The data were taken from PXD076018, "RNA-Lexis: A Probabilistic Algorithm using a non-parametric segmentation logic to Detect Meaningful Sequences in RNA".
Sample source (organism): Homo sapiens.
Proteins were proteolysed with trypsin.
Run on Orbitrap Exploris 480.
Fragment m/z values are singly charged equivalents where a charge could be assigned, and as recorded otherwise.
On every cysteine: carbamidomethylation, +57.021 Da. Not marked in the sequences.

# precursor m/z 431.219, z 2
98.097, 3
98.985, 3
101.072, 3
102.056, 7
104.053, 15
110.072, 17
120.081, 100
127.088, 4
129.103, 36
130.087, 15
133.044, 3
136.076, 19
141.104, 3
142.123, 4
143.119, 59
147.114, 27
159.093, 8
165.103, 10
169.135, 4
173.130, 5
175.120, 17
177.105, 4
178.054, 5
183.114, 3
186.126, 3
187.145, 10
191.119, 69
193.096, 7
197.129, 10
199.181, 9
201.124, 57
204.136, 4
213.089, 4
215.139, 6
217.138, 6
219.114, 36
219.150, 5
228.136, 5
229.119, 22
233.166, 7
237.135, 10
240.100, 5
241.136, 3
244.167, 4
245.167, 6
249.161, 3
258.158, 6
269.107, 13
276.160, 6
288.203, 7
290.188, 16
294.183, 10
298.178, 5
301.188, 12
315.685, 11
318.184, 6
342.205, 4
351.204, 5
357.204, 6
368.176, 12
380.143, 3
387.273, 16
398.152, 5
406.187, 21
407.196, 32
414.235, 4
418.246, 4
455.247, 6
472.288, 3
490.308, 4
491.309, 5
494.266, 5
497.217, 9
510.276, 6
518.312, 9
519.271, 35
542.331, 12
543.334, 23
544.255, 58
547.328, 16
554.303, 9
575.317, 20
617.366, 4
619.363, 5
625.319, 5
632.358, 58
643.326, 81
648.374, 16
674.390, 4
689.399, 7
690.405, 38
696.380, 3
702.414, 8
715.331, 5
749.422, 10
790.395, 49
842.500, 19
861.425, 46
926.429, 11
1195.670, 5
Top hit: AFVHMEK
P(correct): 0.99
Molecular formula: C39H60N10O10S
Calculated monoisotopic mass: 860.4215 Da
Cleavages seen: 6 of 6
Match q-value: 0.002
Source protein: RNA-binding protein 14 (RBM14, Q96PK6)
Organism: Homo sapiens
Precursor neutral mass: 860.423 Da
Termini: one end was not made by the enzyme
Order taken from the database: none
Annotation: 102.056 = imm. E, 104.053 = imm. M, 110.072 = imm. H, 120.081 = imm. F, 129.103 = y1-H2O, 130.087 = y1-NH3, 147.114 = y1, 191.119 = a2, 219.114 = b2, 276.160 = y2, 290.188 = a3, 318.184 = b3, 368.176 = int(VHM), 380.143 = int(HME-H2O), 398.152 = int(HME), 407.196 = y3, 455.247 = b4, 497.217 = int(VHME), 544.255 = y4, 625.319 = y5-H2O, 643.326 = y5, 715.331 = b6, 790.395 = y6